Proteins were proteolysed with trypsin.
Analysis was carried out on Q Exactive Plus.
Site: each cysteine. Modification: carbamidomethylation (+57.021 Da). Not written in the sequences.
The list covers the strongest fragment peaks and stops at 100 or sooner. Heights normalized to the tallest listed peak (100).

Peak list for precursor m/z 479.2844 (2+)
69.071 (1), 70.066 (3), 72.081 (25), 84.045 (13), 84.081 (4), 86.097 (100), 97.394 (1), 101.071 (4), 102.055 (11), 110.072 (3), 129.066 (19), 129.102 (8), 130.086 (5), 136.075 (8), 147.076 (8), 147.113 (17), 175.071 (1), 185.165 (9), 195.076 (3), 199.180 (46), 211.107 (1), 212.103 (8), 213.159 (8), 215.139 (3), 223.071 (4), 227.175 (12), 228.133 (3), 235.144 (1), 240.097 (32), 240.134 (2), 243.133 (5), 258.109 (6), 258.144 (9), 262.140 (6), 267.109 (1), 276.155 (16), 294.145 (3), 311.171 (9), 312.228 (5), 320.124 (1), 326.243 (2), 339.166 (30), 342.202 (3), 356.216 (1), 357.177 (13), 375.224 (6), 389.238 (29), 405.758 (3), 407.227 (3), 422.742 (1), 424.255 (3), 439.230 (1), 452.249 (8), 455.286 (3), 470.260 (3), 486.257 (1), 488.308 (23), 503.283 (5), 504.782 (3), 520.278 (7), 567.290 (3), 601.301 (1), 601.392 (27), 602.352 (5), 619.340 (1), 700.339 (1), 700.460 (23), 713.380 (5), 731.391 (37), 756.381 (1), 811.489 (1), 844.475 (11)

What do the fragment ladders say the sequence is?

Precursor record: m/z 479.2844 | charge 2+ | neutral mass 956.554 Da.

y series, C-terminal residue first, counted from water plus a proton (19.018):
y1 147.113: +128.095 = K
y2 262.140: +115.027 = D
y3 375.224: +113.084 = L/I
y4 503.283: +128.059 = Q
y5 602.352: +99.069 = V
y6 731.391: +129.039 = E
y7 844.475: +113.084 = L/I
From the final y ion to the whole peptide (MH+): 113.09 = L/I

b ions in order from the N-terminus, measured from a proton (1.007):
b2 227.175: +226.168 = a gap consistent with L/I + L/I
b3 356.216: +129.041 = E
b4 455.286: +99.070 = V

The matching sequence is IIEVQIDK, which has a calculated mass of 956.554 Da. The mass differences alone cannot distinguish L from I.

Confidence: 0.99
Explained peaks: y1 +K (147.11), y2 +D (262.14), y3 +I (375.22), y4 +Q (503.28), y5 +V (602.35), y6 +E (731.39), y7 +I (844.48), y7++ (422.74), b2 +II (227.18), b3 +E (356.22), b4 +V (455.29), y1-H2O (129.10), y1-NH3 (130.09), y4-NH3 (486.26), y6-H2O (713.38), a2 (199.18), internal-IE-CO (215.14), internal-VQ (228.13), internal-IE (243.13), internal-IEV (342.20), immonium V (72.08), immonium E-H2O (84.05), immonium K-NH3 (84.08), immonium L/I (86.10), immonium Q (101.07), immonium E (102.06)
Another precursor seems to contribute: EQVLVLEK (2+), giving b2 (258.11), y2 (276.16), b3 (357.18), y3 (389.24), b4 (470.26), y4 (488.31), y5 (601.39), y6 (700.46)